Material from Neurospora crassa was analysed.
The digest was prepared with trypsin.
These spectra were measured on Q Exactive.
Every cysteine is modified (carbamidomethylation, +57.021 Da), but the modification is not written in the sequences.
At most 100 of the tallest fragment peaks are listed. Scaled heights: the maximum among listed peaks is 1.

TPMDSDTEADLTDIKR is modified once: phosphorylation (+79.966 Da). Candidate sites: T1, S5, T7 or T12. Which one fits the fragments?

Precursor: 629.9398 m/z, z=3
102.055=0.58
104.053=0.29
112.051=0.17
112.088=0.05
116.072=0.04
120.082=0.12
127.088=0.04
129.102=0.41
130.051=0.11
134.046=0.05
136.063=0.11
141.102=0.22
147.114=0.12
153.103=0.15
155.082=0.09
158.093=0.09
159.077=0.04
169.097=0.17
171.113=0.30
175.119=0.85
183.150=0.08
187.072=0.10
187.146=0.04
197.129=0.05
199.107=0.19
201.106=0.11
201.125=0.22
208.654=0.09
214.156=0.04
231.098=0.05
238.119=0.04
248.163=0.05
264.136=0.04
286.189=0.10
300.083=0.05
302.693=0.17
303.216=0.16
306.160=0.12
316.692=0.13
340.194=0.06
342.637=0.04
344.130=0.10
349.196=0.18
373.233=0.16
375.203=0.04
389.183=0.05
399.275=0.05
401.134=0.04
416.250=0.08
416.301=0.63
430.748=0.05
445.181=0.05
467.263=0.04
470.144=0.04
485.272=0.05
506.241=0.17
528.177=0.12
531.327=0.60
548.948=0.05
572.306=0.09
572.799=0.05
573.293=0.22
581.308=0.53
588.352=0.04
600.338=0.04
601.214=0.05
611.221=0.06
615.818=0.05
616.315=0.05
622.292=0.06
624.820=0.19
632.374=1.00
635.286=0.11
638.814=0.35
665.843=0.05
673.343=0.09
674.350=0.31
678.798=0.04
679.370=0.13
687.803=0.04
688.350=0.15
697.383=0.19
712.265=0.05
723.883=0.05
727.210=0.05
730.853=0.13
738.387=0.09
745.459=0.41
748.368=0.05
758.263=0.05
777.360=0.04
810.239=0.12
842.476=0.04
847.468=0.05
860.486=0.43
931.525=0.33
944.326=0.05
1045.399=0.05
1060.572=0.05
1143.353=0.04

The site turns out to be S5: TPMDS(+79.97)DTEADLTDIKR. What is seen for y_10++ at 581.308, y_11++ at 638.814 and b_6 at 727.210 fits S5 and does not fit T7. Placement on S5 fits b_2 at 199.107 and b_4 at 445.181; placement on T1 does not. S5, not T12, is consistent with y_10++ at 581.308, y_5 at 632.374 and y_7 at 860.486.

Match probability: 0.90
Alternative assignments: TPMDSDT(+79.97)EADLTDIKR [0.10]
Marked peaks for the first candidate:
y_1: 175.12
y_2: 303.22
y_3: 416.30
y_3++: 208.65
y_4: 531.33
y_5: 632.37
y_5++: 316.69
y_6: 745.46
y_6++: 373.23
y_7: 860.49
y_7++: 430.75
y_8: 931.53
y_9: 1060.57
y_10++: 581.31
y_11++: 638.81
b_2: 199.11
b_4: 445.18
b_6: 727.21
b_10: 1143.35
y_1-NH3: 158.09
y_2-NH3: 286.19
y_3-NH3: 399.28
y_7-H2O: 842.48
y_10-H2O++: 572.31
y_10-NH3++: 572.80
y_12-H3PO4++: 673.34
y_13-H3PO4++: 730.85
b_7-H2O: 810.24
a_2: 171.11
internal AD-CO: 159.08
internal AD: 187.07
internal TE: 231.10
internal PMD: 344.13
immonium E: 102.06
immonium M: 104.05
immonium R-NH3: 112.09